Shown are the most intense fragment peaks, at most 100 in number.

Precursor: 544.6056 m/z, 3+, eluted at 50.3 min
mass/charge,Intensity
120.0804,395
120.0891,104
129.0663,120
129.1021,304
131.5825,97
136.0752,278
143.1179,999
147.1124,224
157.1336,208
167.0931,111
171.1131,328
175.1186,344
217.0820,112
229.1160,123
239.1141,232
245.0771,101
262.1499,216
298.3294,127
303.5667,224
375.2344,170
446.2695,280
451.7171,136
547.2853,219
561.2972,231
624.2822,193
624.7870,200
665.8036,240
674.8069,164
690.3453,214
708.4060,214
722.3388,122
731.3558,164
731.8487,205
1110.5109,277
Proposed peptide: GLLTHTTW[+31.9898]EDALSR
Certainty: 85%
PTMs: dioxidation on W8
Molecular formula: C70H110N20O25
Calculated mass: 1630.7951 Da
Precursor error: -0.1 ppm
Share of listed intensity explained: 60%
Bond coverage: 10 of 13
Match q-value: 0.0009
Organism: Bos taurus
Observed mass: 1630.795 Da
Order not shown by the fragments: G1-L2, T6-W8
Annotation: a2 (143.1179) | y1 (175.1186) | b2 (171.1131) | y4 (446.2695) | y9 (1110.5109) | y11-H2O²⁺ (665.8036) | int. TH (239.1141) | y5 (561.2972) | y2 (262.1499) | y6 (690.3453) | y10²⁺ iso1 (624.7870) | y10²⁺ (624.2822) | y3 (375.2344) | y11²⁺ (674.8069) | y12²⁺ (731.3558) | y12-H2O²⁺ (722.3388) | int. ED-CO (217.0820) | int. ED (245.0771)

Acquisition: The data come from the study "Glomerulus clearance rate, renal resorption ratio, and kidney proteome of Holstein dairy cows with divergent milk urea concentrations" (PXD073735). Species of origin: Bos taurus. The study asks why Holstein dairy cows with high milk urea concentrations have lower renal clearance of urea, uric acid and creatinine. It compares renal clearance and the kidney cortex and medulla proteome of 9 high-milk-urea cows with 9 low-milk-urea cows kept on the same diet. Sample details: strain: German Holstein; material: kidney cortex and medulla; medium: total mixed ration, 15% crude protein. Enzymatic digestion was performed using trypsin. The mass spectrometer used for acquisition was Q Exactive HF.